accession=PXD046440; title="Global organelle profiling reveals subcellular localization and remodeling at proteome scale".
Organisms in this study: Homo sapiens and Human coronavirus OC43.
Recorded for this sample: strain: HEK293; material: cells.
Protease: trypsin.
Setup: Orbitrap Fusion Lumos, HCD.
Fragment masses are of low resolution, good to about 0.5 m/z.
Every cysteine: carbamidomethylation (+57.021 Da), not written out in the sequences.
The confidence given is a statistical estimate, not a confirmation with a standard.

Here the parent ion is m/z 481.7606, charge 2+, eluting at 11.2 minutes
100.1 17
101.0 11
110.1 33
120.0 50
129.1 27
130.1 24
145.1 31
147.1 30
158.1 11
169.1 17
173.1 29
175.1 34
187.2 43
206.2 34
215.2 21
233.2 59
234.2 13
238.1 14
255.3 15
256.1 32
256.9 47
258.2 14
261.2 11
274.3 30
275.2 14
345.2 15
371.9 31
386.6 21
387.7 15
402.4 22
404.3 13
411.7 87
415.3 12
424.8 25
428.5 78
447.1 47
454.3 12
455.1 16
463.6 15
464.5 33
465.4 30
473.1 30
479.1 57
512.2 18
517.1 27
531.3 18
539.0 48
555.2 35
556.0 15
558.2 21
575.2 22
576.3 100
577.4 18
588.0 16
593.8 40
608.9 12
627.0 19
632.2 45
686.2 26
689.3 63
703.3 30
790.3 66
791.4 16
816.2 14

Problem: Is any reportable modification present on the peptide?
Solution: No, there is none to report.

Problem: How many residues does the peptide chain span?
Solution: Residue count: 9.

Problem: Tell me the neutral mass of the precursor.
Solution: It is 961.507 Da, since (m/z − 1.00728) × 2 gives that value.

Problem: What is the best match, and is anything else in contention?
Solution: ATTLESNVK (confidence 99%)

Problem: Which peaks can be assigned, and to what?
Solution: y1 (147.1) | y4 (447.1) | y5 (576.3) | y6 (689.3) | y6^2 (345.2) | y7 (790.3) | b2 (173.1) | y1-H2O (129.1) | b3-H2O (256.1) | a2 (145.1) | y5 M+1 (577.4) | y7 M+1 (791.4)

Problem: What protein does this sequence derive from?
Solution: Centrosome-associated protein 350 (CEP350, Q5VT06, Homo sapiens), residues 109 to 117.